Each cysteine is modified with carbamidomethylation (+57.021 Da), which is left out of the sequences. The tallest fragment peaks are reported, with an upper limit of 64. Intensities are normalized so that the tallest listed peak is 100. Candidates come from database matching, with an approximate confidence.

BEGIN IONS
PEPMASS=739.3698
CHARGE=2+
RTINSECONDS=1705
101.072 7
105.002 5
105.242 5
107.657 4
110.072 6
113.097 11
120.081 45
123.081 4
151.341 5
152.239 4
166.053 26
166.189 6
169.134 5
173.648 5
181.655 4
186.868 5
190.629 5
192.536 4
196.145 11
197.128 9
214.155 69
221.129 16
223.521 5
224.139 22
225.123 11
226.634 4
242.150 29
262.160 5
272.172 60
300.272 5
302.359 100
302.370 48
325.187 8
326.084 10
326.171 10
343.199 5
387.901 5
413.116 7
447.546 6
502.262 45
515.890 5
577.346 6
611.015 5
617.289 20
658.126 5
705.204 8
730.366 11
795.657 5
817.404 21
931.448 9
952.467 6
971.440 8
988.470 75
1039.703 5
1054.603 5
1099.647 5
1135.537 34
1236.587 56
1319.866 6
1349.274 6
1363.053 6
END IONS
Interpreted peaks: 272.17 y2 +PR; 502.26 y4 +TE; 617.29 y5 +D; 730.37 y6 +I; 817.40 y7 +S; 931.45 y8 +N; 988.47 y9 +G; 1135.54 y10 +F; 1236.59 y11 +T; 242.15 b2 +QL; 343.20 b3 +T; 971.44 y9-NH3; 224.14 b2-H2O; 225.12 b2-NH3; 325.19 b3-H2O; 326.17 b3-NH3; 101.07 a1; 214.16 a2; 120.08 immonium F
First choice: QLTFGNSIDTEPR
Assignment confidence: 0.99
Next best: n/a
PTMs: none
Mass error: +2.8 ppm
Matched intensity: 57%
From protein: Tol-Pal system protein TolB (tolB, Q5ZV69)
Protein's organism: Legionella pneumophila
Precursor neutral mass: 1476.725 Da

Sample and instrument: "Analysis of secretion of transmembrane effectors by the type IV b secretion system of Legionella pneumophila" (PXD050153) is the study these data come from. Species sampled: Legionella pneumophila. Sucrose gradient membrane fractionation into 12 fractions, optional 8 M urea extraction, SDS-PAGE, in-gel trypsin/chymotrypsin digestion; Easy-nLC 1200 reversed phase 57 or 87 min gradient, Q Exactive HF data-dependent HCD. The proteins underwent trypsin digestion. Fragmentation | HCD.